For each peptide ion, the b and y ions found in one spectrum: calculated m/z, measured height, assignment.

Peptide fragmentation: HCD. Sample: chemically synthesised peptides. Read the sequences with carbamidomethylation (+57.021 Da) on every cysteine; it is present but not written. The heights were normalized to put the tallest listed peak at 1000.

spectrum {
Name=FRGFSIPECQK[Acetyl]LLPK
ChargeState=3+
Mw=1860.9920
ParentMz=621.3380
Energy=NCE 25
m/z	abundance	ion
147.113	70	y1
244.166	380	y2
357.250	90	y3
403.221	80	b7^2
464.768	90	y7^2
470.334	30	y4
508.267	20	b4
577.816	1000	y9^2
595.299	150	b5
640.439	30	y5
696.840	100	b11^2
708.383	730	b6
753.382	100	b12^2
768.498	80	y6
809.924	60	b13^2
928.528	160	y7
934.478	70	b8
1057.571	70	y8
1154.624	110	y9
}

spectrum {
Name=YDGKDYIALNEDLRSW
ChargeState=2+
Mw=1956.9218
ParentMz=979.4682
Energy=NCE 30
m/z	abundance	ion
279.098	108	b2
292.129	41	y2
336.119	54	b3
448.230	68	y3
464.214	122	b4
561.314	487	y4
579.241	284	b5
676.341	108	y5
742.304	230	b6
805.384	122	y6
811.912	41	y13^2
833.907	41	b14^2
840.423	230	y14^2
855.388	230	b7
877.423	27	b15^2
897.936	41	y15^2
919.427	365	y7
926.425	95	b8
1032.511	406	y8
1039.510	68	b9
1103.548	1000	y9
1216.632	419	y10
1379.695	284	y11
1397.622	54	b12
1494.722	324	y12
}

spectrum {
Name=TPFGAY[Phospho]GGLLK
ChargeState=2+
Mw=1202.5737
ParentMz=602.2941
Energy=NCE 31
m/z	abundance	ion
147.113	320	y1
199.108	290	b2
260.197	190	y2
346.176	110	b3
373.281	20	y3
401.199	20	y7^2
403.198	50	b4
429.710	70	y8^2
430.302	30	y4
474.235	10	b5
487.324	70	y5
503.244	340	y9^2
551.770	1000	y10^2
717.264	20	b6
730.354	130	y6
801.391	180	y7
831.307	70	b8
858.412	860	y8
944.391	100	b9
1005.481	590	y9
1057.475	20	b10
1102.533	40	y10
}

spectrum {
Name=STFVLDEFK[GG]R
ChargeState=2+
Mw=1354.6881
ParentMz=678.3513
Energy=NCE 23
m/z	abundance	ion
175.119	170	y1
189.087	100	b2
336.155	480	b3
417.257	90	y2
435.224	630	b4
461.243	40	y6^2
510.777	100	y7^2
548.308	220	b5
564.325	200	y3
584.311	680	y8^2
634.835	50	y9^2
663.335	90	b6
693.368	260	y4
792.377	50	b7
808.395	870	y5
921.479	1000	y6
939.446	20	b8
1020.547	320	y7
1167.616	110	y8
1181.584	70	b9
}

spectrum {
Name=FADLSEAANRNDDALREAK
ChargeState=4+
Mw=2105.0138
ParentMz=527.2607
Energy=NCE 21
m/z	abundance	ion
218.150	30	y2
219.113	170	b2
334.140	60	b3
344.211	20	y6^2
401.725	10	y7^2
447.224	20	b4
481.915	20	y13^3
516.259	10	y9^2
524.929	30	y14^3
553.940	210	y15^3
591.634	120	y16^3
629.977	1000	y17^3
630.298	810	b17^3
653.656	270	y18^3
653.977	250	b18^3
830.406	30	y15^2
}